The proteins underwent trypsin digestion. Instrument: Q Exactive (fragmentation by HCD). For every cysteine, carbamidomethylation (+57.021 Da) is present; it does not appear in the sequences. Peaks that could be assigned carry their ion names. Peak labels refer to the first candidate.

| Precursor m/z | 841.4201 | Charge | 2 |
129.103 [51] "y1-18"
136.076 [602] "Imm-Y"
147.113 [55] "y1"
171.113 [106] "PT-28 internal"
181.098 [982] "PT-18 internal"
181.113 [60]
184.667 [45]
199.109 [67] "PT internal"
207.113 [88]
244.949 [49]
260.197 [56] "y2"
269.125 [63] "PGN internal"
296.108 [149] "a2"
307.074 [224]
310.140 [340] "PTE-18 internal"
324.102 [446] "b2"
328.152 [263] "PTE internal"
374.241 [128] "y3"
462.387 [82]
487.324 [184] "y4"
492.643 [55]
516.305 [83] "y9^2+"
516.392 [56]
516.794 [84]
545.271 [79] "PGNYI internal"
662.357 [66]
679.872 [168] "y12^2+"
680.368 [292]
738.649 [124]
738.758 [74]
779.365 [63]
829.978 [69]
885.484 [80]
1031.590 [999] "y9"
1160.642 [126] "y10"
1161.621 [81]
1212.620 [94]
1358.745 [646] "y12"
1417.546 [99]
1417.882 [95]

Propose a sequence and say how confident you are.
YCPTEPGNYIINIK [0.99]